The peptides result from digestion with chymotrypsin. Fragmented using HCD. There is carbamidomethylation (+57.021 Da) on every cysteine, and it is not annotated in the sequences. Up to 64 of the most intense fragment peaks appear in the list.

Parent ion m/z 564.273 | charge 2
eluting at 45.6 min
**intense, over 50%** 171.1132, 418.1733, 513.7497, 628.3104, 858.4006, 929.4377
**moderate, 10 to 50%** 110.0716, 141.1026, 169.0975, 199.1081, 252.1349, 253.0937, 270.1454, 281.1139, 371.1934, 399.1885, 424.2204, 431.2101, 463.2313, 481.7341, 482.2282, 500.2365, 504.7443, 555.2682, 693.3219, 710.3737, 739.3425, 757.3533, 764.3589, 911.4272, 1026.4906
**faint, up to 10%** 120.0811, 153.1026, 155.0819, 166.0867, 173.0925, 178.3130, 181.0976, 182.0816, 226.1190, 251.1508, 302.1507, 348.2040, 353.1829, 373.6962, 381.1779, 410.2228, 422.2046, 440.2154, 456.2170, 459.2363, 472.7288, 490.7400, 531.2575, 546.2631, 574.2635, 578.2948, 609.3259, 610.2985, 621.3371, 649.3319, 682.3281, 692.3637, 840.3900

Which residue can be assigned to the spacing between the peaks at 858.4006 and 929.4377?
The gap amounts to 71.0371; the matching residue is alanine (A) at residue mass 71.0371.

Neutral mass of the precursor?
M = (m/z − 1.00728) × 2 = 1126.531 Da.

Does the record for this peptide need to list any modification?
No, nothing to report.

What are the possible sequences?
TPATEPLHDF
Conf.: 99%
Could also be: nothing close

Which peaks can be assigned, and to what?
166.0867 y1 +F, 281.1139 y2 +D, 418.1733 y3 +H, 531.2575 y4 +L, 628.3104 y5 +P, 757.3533 y6 +E, 858.4006 y7 +T, 929.4377 y8 +A, 1026.4906 y9 +P, 513.7497 y9++, 199.1081 b2 +TP, 270.1454 b3 +A, 371.1934 b4 +T, 500.2365 b5 +E, 710.3737 b7 +PL, 424.2204 b8++ +H, 481.7341 b9++ +D, 610.2985 y5-H2O, 739.3425 y6-H2O, 840.3900 y7-H2O, 911.4272 y8-H2O, 456.2170 y8-H2O++, 504.7443 y9-H2O++, 181.0976 b2-H2O, 252.1349 b3-H2O, 353.1829 b4-H2O, 482.2282 b5-H2O, 692.3637 b7-H2O, 472.7288 b9-H2O++, 171.1132 a2, 555.2682 parent-H2O++, 141.1026 internal-PA-CO, 155.0819 internal-AT-H2O, 169.0975 internal-PA, 173.0925 internal-AT, 251.1508 internal-LH, 253.0937 internal-HD, 348.2040 internal-PLH, 399.1885 internal-PATE, 463.2313 internal-PLHD, 609.3259 internal-PATEPL, 110.0716 immonium H, 120.0811 immonium F

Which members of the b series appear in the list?
b2, b3, b4, b5, b7, b8 and b9.

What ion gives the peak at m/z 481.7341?
m/z 481.7341 is due to b9++, that is, the first 9 residues (TPATEPLHD), charge 2+.

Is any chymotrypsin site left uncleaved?
1 altogether: after L7.

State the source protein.
Arylsulfatase F (ARSF, P54793), residues 520 to 529.